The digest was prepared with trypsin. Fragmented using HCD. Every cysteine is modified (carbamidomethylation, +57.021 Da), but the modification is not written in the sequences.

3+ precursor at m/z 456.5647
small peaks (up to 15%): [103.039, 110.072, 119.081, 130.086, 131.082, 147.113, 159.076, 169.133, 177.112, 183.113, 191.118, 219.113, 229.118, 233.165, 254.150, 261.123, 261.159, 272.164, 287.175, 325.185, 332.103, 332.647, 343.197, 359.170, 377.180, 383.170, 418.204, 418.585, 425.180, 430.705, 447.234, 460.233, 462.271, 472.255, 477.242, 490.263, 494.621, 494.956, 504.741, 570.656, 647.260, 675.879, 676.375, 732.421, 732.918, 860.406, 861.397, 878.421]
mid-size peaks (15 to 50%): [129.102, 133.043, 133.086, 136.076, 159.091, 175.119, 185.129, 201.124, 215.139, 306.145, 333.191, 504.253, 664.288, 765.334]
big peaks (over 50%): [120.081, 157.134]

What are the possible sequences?
ALSAFLTCGNWK
Estimated confidence: very strong
Next best: none in contention

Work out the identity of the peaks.
- 147.113: y1
- 333.191: y2
- 447.234: y3
- 504.253: y4
- 664.288: y5
- 332.647: y5^2
- 765.334: y6
- 383.170: y6^2
- 878.421: y7
- 185.129: b2
- 272.164: b3
- 343.197: b4
- 490.263: b5
- 129.102: y1-H2O
- 130.086: y1-NH3
- 647.260: y5-NH3
- 860.406: y7-H2O
- 861.397: y7-NH3
- 430.705: y7-H2O^2
- 504.741: y8-NH3^2
- 254.150: b3-H2O
- 325.185: b4-H2O
- 472.255: b5-H2O
- 157.134: a2
- 462.271: a5
- 131.082: int SA-CO
- 159.076: int SA
- 183.113: int LS-H2O
- 191.118: int AF-CO
- 201.124: int LS
- 215.139: int LT
- 219.113: int AF
- 233.165: int FL-CO
- 261.159: int FL
- 306.145: int SAF
- 332.103: int CGN
- 120.081: imm(F)
- 133.043: imm(C(cam))
- 159.091: imm(W)

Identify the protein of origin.
Elongator complex protein 1 (ELP1, O95163), residues 1018 to 1029.

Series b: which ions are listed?
b2, b3, b4 and b5.